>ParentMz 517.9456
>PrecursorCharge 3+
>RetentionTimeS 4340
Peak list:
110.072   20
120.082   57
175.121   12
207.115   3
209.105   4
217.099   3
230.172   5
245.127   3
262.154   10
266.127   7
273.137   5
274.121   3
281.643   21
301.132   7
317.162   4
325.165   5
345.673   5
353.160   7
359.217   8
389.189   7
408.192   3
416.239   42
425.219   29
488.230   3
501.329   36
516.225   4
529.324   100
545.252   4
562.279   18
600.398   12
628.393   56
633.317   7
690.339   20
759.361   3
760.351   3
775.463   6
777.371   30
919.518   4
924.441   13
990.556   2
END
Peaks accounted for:
- y1, 175.121
- y2, 262.154
- y3, 425.219
- y4, 562.279
- y4^2, 281.643
- y5, 633.317
- y5^2, 317.162
- y6, 690.339
- y6^2, 345.673
- y7, 777.371
- y7^2, 389.189
- y8, 924.441
- b1, 359.217
- b2, 416.239
- b3, 529.324
- b4, 628.393
- b5, 775.463
- b7, 919.518
- b8, 990.556
- y2-NH3, 245.127
- y3-NH3, 408.192
- y4-NH3, 545.252
- y7-H2O, 759.361
- y7-NH3, 760.351
- a3, 501.329
- a4, 600.398
- int AH, 209.105
- int GAH, 266.127
- int HY-CO, 273.137
- int HY, 301.132
- int SGAH, 353.160
- imm(H), 110.072
- imm(F), 120.082
- whole tag, 230.172
Call: (tmt)-EGLVFSGAHYSR 99%
Modifications: a TMT 6/10/11-plex tag on the N-terminus | Elemental formula: C67[13C]4H107N18[15N]O20 | Error: +6.8 ppm | Intensity explained: 97% | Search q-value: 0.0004 | From protein: Probable nitronate monooxygenase (Dhaf_3815, B8FRS1) | Residues: 282-293 | Observed mass: 1550.815 Da | Order taken from the database: none

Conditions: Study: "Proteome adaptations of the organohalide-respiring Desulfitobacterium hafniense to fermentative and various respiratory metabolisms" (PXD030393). Taxon: Desulfitobacterium hafniense DCB-2. Experimental condition: strain: DCB-2; material: cells; extract: OFF-Gel peptide fraction; fraction: 09. Proteolysis was carried out with trypsin. Acquisition: HCD on Orbitrap Fusion Lumos.